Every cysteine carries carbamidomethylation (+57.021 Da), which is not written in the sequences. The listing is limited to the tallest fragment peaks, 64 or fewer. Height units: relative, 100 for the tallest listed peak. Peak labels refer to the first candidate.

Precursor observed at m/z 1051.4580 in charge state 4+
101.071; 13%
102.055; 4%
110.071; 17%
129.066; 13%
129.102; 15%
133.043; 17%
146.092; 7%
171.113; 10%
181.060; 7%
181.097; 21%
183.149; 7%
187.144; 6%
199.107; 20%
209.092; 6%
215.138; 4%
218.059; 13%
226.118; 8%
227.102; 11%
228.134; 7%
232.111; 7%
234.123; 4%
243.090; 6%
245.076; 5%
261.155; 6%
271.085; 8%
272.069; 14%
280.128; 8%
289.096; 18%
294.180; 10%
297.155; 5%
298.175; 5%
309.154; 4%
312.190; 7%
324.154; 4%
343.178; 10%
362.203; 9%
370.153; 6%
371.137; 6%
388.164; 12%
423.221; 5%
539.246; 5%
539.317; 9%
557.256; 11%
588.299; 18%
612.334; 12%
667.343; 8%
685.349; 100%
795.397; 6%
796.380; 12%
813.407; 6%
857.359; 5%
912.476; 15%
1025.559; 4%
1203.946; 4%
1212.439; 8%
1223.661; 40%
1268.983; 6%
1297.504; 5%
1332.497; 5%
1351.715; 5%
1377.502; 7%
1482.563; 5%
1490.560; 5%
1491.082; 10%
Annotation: 101.07 a1; 102.06 immonium E; 110.07 immonium H; 129.10 y1-H2O; 133.04 immonium C(cam); 171.11 int. IG; 181.10 int. PT-H2O; 187.14 int. TI-CO; 199.11 int. PT; 209.09 int. PE-H2O; 215.14 int. TI; 218.06 int. GC; 226.12 int. QP; 227.10 int. PE; 228.13 int. VQ; 245.08 int. DE; 261.16 y2; 271.09 b2-H2O; 272.07 b2-NH3; 289.10 b2; 294.18 int. PTI-H2O; 298.18 int. PLS; 312.19 int. PTI; 324.15 int. PPE; 343.18 y6^2; 362.20 y3; 370.15 b3-H2O; 371.14 b3-NH3; 388.16 b3; 539.25 int. PPETN; 539.32 int. PTIVQ; 588.30 y5; 612.33 y11^2; 667.34 y6-H2O; 685.35 y6; 795.40 y7-H2O; 796.38 y7-NH3; 813.41 y7; 912.48 y8; 1025.56 y9; 1223.66 y11; 1351.72 y12
Sequence: QCVPLSFHCDGTNDCQDGSDEIGCVQPTIVQPPETNK, 0.90
PTMs: only the fixed ones; Molecular formula: C172H268N50O65S4; Monoisotopic mass: 4201.8085 Da; Mass error: -1.3 ppm; Share of listed intensity explained: 79%; Backbone bonds with an ion: 11 of 36; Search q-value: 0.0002; Observed mass: 4201.803 Da; Residues the ladder does not order: Q1-C2, P4-V25, P27-T28, P33-E34, N36-K37

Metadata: Sampled organism(s): Brugia malayi. Cleavage enzyme: trypsin. Acquisition instrument: Q Exactive.